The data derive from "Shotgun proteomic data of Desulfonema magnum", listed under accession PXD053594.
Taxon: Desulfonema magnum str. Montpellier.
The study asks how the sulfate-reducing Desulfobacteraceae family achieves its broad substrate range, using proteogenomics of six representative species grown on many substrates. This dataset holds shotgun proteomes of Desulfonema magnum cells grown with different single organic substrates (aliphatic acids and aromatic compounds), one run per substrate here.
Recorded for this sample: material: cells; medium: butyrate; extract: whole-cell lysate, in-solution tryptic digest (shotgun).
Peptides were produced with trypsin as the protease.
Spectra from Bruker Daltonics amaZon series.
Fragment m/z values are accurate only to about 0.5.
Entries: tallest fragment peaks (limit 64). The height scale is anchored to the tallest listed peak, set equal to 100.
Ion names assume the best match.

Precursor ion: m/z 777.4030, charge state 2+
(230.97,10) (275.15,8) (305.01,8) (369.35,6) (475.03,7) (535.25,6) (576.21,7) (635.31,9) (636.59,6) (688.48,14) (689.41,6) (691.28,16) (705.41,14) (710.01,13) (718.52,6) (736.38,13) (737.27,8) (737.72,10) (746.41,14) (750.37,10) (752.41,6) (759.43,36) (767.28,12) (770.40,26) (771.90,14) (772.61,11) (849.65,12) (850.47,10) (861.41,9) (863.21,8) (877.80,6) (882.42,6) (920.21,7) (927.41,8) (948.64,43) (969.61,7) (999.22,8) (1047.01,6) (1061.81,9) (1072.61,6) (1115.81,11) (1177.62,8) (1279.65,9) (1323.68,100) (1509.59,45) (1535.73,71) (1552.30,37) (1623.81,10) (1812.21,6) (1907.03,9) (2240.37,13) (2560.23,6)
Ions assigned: 275.15 (y2 +KK), 635.31 (y6), 736.38 (y7 +T), 849.65 (y8 +L), 948.64 (y9 +V), 1061.81 (y10 +I), 1323.68 (y12 +FD), 230.97 (b2 +TE), 705.41 (b6), 1279.65 (b12), 718.52 (y7-H2O), 737.27 (y7 M+1)
Candidate sequences:
* TEFDIVLTTSGDKK 99%
Molecular formula: C68H112N16O25 | Matched intensity: 31% | Cleavages seen: 7 of 13 | Source protein: Large ribosomal subunit protein bL12 (rplL, A0A975GL12) | Protein positions: 60-73 | Taxon: Desulfonema magnum | Precursor neutral mass: 1552.791 Da | Order not fixed by the main ion series: T1-E2, F3-D4, T9-D12